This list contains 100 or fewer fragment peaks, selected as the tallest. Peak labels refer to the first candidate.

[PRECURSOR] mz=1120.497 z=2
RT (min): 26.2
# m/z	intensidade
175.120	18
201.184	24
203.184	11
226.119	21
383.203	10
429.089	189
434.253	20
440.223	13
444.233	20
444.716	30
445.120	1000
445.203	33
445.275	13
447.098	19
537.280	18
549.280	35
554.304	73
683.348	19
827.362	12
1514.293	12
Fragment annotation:
| m/z | ion |
|---|---|
| 175.120 | y1+ |
| 383.203 | y3-NH3+ |
| 434.253 | b1+ |
| 440.223 | y4-NH3+ |
| 537.280 | y5-NH3+ |
| 549.280 | b2+ |
| 554.304 | y5+ |
| 683.348 | y6+ |
| 827.362 | b4+ |
Candidate sequences:
- (+304.21)-EDYDSVEQDGDEPGPQR 90%
Mods: an iTRAQ 8-plex tag on the N-terminus; Calculated mass: 2238.9820 Da; Backbone bonds with an ion: 6 of 16

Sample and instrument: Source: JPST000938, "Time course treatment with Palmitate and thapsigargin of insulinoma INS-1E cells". The sample originates from Rattus rattus. Enzyme: trypsin. Spectra were acquired by HCD fragmentation; the instrument was LTQ Orbitrap Velos.